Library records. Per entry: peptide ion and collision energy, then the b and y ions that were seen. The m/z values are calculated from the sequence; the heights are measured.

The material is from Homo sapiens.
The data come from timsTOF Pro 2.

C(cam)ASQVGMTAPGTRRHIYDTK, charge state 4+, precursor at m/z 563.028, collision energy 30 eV
(232.075, 999) = b2;(248.160, 283) = y2;(319.107, 453) = b3;
(447.166, 401) = b4;(526.251, 138) = y4;(546.234, 292) = b5;
(595.325, 395) = y9 2+;(603.255, 376) = b6;(639.335, 405) = y5;
(672.363, 148) = y11 2+;(707.881, 675) = y12 2+;(734.296, 199) = b7;
(758.405, 948) = y13 2+;(823.925, 411) = y14 2+;(852.436, 604) = y15 2+;
(901.970, 562) = y16 2+;(906.381, 202) = b9;(943.959, 29) = b17 2+;
(965.999, 347) = y17 2+

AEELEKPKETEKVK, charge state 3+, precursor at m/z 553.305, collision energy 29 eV
(543.830, 535) = y9 2+;(604.366, 260) = y5;(608.351, 338) = y10 2+;
(664.893, 492) = y11 2+;(729.414, 999) = y12 2+;(958.557, 248) = y8

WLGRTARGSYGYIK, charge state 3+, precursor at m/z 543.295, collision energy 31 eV
(300.171, 230) = b2;(357.192, 197) = b3;(421.243, 318) = b7 2+;
(423.260, 285) = y3;(472.253, 432) = y8 2+;(480.282, 364) = y4;
(493.270, 290) = b9 2+;(574.802, 375) = b10 2+;(603.312, 684) = b11 2+;
(614.341, 150) = b5;(643.345, 263) = y5;(664.857, 315) = y12 2+;
(684.844, 999) = b12 2+;(685.378, 279) = b6;(721.399, 400) = y13 2+;
(741.386, 734) = b13 2+;(787.398, 307) = y7;(841.479, 244) = b7;
(1205.617, 233) = b11;(1368.681, 255) = b12

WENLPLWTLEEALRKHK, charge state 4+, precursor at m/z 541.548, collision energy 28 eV
(284.172, 440) = y2;(316.129, 285) = b2;(430.172, 360) = b3;
(505.791, 585) = y8 2+;(543.256, 859) = b4;(562.333, 703) = y9 2+;
(612.857, 999) = y10 2+;(640.309, 542) = b5;(681.452, 526) = y5;
(705.896, 306) = y11 2+;(752.489, 467) = y6;(753.393, 585) = b6;
(762.438, 500) = y12 2+;(881.532, 537) = y7

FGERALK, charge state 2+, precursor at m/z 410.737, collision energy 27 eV
(331.234, 112) = y3;(334.140, 149) = b3;(487.335, 132) = y4;
(490.241, 120) = b4;(561.278, 174) = b5;(616.378, 171) = y5;
(673.399, 999) = y6;(674.362, 250) = b6

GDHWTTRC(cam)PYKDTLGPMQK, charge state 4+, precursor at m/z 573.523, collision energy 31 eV
(252.136, 254) = y4 2+;(275.171, 101) = y2;(299.124, 215) = b5 2+;
(310.115, 432) = b3;(337.189, 209) = y6 2+;(387.713, 202) = y7 2+;
(406.212, 202) = y3;(427.699, 135) = b7 2+;(496.194, 239) = b4;
(503.265, 382) = y4;(507.714, 267) = b8 2+;(509.273, 235) = y9 2+;
(556.241, 190) = b9 2+;(560.286, 999) = y5;(597.242, 151) = b5;
(637.772, 439) = b10 2+;(639.332, 103) = y11 2+;(673.370, 229) = y6;
(701.820, 392) = b11 2+;(719.347, 161) = y12 2+;(759.333, 261) = b12 2+;
(774.418, 452) = y7;(809.857, 568) = b13 2+;(847.921, 170) = y14 2+;
(854.390, 185) = b7;(866.399, 145) = b14 2+;(889.445, 168) = y8;
(894.910, 123) = b15 2+;(898.445, 57) = y15 2+;(943.436, 103) = b16 2+;
(991.485, 128) = y16 2+;(1008.956, 150) = b17 2+;(1014.421, 76) = b8;
(1017.540, 99) = y9;(1117.528, 86) = y18 2+;(1180.603, 87) = y10;
(1274.537, 92) = b10

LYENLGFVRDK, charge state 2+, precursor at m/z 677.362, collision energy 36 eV
(277.155, 999) = b2;(406.197, 176) = b3;(418.241, 285) = y3;
(517.309, 511) = y4;(520.240, 371) = b4;(633.324, 347) = b5;
(664.378, 375) = y5;(721.399, 722) = y6;(834.483, 109) = y7;
(837.414, 304) = b7;(936.483, 402) = b8;(948.526, 554) = y8;
(1077.569, 589) = y9;(1240.632, 183) = y10

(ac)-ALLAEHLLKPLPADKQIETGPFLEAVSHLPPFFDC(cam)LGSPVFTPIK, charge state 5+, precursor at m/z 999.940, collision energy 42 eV
(357.250, 654) = y3;(401.247, 691) = y7 2+;(411.260, 913) = b4;
(444.763, 55) = y8 2+;(458.297, 783) = y4;(605.366, 450) = y5;
(609.831, 814) = y11 2+;(621.384, 74) = b11 2+;(667.345, 635) = y12 2+;
(677.362, 389) = b6;(704.434, 271) = y6;(740.879, 691) = y13 2+;
(790.446, 598) = b7;(801.487, 759) = y7;(888.519, 574) = y8;
(903.530, 210) = b8;(911.466, 660) = y16 2+;(945.540, 999) = y9;
(947.562, 80) = b17 2+;(1012.083, 691) = b18 2+;(1058.625, 518) = y10;
(1080.053, 537) = y19 2+;(1091.118, 475) = b20 2+;(1165.106, 395) = y21 2+;
(1218.655, 389) = y11;(1333.682, 228) = y12;(1369.760, 450) = b25 2+;
(1480.750, 419) = y13;(1531.340, 370) = b28 2+

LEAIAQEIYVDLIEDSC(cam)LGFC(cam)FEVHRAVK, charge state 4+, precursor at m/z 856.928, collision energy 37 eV
(243.134, 123) = b2;(314.171, 252) = b3;(427.255, 331) = b4;
(493.283, 299) = y8 2+;(498.292, 237) = b5;(573.298, 357) = y9 2+;
(610.378, 278) = y5;(626.351, 275) = b6;(675.343, 360) = y11 2+;
(709.447, 196) = y6;(731.885, 378) = y12 2+;(755.393, 410) = b7;
(811.900, 372) = y13 2+;(838.489, 231) = y7;(855.416, 431) = y14 2+;
(868.477, 322) = b8;(912.930, 360) = y15 2+;(977.451, 999) = y16 2+;
(985.558, 226) = y8;(1031.541, 302) = b9;(1033.993, 252) = y17 2+;
(1090.535, 190) = y18 2+;(1130.609, 606) = b10;(1148.048, 270) = y19 2+;
(1197.583, 164) = y20 2+;(1245.636, 308) = b11;(1279.114, 437) = y21 2+;
(1335.656, 267) = y22 2+;(1358.720, 32) = b12;(1400.178, 211) = y23 2+;
(1464.207, 278) = y24 2+;(1499.725, 261) = y25 2+